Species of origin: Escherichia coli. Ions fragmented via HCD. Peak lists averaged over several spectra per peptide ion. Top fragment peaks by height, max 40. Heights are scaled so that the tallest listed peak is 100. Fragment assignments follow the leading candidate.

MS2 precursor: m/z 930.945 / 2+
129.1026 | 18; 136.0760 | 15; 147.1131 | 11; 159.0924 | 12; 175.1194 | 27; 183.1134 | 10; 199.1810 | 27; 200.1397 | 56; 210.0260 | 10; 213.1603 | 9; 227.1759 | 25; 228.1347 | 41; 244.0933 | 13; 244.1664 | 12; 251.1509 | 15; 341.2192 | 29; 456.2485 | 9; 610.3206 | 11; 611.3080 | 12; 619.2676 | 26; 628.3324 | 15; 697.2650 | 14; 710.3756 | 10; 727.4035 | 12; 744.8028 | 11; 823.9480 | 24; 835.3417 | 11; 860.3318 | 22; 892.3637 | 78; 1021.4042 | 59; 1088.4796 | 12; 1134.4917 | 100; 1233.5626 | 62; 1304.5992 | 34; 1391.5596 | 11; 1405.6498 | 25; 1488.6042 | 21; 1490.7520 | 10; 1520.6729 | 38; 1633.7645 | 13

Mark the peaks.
[(175.1194, "y1+"), (619.2676, "y5+"), (835.3417, "y7+"), (892.3637, "y8+"), (1021.4042, "y9+"), (1134.4917, "y10+"), (1233.5626, "y11+"), (1304.5992, "y12+"), (1405.6498, "y13+"), (1520.6729, "y14+"), (1633.7645, "y15+"), (228.1347, "b2+"), (341.2192, "b3+"), (456.2485, "b4+"), (628.3324, "b6+"), (727.4035, "b7+"), (610.3206, "b6-H2O+"), (611.3080, "b6-NH3+"), (710.3756, "b7-NH3+"), (200.1397, "a2+"), (199.1810, "internal-LL-CO"), (213.1603, "internal-VL"), (227.1759, "internal-LL")]

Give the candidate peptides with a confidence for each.
NLLDTAVLEGTDEES[+27.9949]AR (98%)

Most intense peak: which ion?
The m/z 1134.4917 peak is y10+, meaning the last 10 residues (LEGTDEESAR), charge 1+.